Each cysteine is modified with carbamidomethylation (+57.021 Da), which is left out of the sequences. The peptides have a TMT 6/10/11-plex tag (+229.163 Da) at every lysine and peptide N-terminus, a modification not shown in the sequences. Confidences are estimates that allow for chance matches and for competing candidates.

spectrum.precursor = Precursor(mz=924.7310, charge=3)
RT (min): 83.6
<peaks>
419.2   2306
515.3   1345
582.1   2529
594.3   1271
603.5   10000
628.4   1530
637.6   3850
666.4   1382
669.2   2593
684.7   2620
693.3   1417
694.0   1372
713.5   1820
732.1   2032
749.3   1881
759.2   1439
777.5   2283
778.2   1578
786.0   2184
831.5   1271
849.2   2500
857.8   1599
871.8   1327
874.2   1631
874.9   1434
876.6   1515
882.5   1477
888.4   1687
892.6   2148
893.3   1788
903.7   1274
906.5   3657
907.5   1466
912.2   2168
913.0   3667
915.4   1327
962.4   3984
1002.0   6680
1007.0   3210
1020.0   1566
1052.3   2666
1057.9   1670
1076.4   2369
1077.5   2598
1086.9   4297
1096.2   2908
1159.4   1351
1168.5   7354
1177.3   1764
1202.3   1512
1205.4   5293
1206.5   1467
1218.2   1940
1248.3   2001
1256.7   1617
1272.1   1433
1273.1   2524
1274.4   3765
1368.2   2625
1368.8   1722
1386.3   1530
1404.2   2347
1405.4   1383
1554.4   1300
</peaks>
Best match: LATSCSLNEYGECQCTSYGTQN (confidence 90%)
Formula: C109[13C]4H175N30[15N]O44S3
Monoisotopic mass: 2771.1676 Da
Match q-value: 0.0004
Protein's organism: Mus musculus
Labelled peaks: 419.2 is y4, 515.3 is b3, 582.1 is y5, 669.2 is y6, 713.5 is b11^2+, 778.2 is b12^2+, 857.8 is b13^2+, 912.2 is y8-18, 913.0 is b14-18^2+, 962.4 is b7, 1002.0 is b15^2+, 1052.3 is b16^2+, 1076.4 is b8, 1086.9 is b17-18^2+, 1096.2 is b17^2+, 1168.5 is b18-18^2+, 1177.3 is b18^2+, 1205.4 is b9, 1206.5 is b9 iso1, 1218.2 is y10, 1256.7 is b20^2+, 1404.2 is y12, 1405.4 is y12 iso1, 1554.4 is b12

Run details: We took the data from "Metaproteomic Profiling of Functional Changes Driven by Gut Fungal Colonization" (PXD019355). The sample derives from Mus musculus. Conditions of this sample: material: jejunal tissue. Protein digestion was performed with trypsin. Instrument: Orbitrap Fusion Lumos (fragmentation by CID). Fragment masses are of low resolution, good to about 0.5 m/z.